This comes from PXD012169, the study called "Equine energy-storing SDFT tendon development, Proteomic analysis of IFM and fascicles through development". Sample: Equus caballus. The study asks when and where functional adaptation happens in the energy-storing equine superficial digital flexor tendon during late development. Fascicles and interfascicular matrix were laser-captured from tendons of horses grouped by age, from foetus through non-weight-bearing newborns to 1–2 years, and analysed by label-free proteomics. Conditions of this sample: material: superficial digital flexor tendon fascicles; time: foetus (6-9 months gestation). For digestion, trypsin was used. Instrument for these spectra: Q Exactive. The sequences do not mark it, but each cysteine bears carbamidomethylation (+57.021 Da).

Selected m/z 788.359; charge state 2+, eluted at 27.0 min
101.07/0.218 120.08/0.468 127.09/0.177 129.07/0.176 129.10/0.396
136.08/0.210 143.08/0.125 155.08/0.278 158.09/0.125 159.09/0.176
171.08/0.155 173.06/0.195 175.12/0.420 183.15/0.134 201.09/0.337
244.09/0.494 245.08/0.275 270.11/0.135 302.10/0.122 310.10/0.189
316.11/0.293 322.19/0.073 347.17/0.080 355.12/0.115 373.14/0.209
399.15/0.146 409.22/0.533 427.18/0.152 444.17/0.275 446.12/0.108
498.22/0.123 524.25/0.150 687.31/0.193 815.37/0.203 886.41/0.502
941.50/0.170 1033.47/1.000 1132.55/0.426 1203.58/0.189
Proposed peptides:
1) AGDEAVFAQYDSFR: confident, 99%
PTMs: none
Matched intensity: 75%
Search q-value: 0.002
Protein: Tenascin XB (TNXB, A0A9L0RCA7)
Location: 4354-4367
Measured neutral mass: 1574.703 Da
Residues whose order the peaks leave open: A1-G2
Assigned peaks:
101.07,a2
120.08,imm F
129.07,b2
136.08,imm Y
158.09,y1-NH3
173.06,internal GD
175.12,y1
201.09,internal EA
244.09,b3
245.08,internal DE
302.10,internal GDE
316.11,internal DEA
322.19,y2
347.17,internal FAQ
355.12,b4-H2O
373.14,b4
409.22,y3
444.17,b5
524.25,y4
687.31,y5
815.37,y6
886.41,y7
1033.47,y8
1132.55,y9
1203.58,y10